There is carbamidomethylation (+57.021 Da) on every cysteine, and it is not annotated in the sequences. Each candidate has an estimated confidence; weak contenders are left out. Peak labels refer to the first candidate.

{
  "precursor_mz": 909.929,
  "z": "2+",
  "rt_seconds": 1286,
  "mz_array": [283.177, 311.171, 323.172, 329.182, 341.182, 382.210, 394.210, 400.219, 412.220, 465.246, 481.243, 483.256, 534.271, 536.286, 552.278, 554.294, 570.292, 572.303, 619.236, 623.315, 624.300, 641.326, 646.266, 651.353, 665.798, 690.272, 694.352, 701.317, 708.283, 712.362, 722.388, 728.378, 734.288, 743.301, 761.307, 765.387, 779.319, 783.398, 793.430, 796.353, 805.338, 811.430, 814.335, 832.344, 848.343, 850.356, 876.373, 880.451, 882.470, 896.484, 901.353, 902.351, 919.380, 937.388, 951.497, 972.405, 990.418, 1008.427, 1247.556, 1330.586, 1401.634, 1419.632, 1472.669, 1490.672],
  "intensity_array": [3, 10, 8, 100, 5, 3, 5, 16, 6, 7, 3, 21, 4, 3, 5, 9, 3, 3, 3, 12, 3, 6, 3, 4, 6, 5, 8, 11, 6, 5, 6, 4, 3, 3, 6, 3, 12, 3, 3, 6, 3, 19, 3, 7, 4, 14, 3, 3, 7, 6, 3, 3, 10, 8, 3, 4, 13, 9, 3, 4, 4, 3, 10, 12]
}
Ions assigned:
m/z 329.182: y4
m/z 400.219: y5
m/z 572.303: y7
m/z 811.430: y10
m/z 882.470: y11
m/z 708.283: b7
m/z 779.319: b8
m/z 850.356: b9
m/z 937.388: b10
m/z 1008.427: b11
m/z 1247.556: b14
m/z 1419.632: b16
m/z 1490.672: b17
m/z 311.171: y4-H2O
m/z 554.294: y7-H2O
m/z 951.497: y12-H2O
m/z 619.236: b6-H2O
m/z 690.272: b7-H2O
m/z 761.307: b8-H2O
m/z 832.344: b9-H2O
m/z 919.380: b10-H2O
m/z 990.418: b11-H2O
m/z 1330.586: b15-H2O
m/z 1401.634: b16-H2O
m/z 1472.669: b17-H2O
m/z 341.182: internal PAAT
m/z 412.220: internal PAATA
m/z 483.256: internal PAATAA
Ranking:
  GFSTDEAAASAPAATAAPAAA	very likely
Modifications: none
Monoisotopic mass: 1817.8432 Da
Explained intensity: 67%
Bonds covered: 8 of 20
Organism: Myxococcus xanthus
Termini: one end was not made by the enzyme

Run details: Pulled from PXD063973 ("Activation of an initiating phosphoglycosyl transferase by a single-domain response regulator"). The specimen is from Myxococcus xanthus DK 1622. Experimental condition: strain: DK1622 background; material: cells. Protease: trypsin. Mass spectrometer Orbitrap Exploris 480, fragmentation HCD.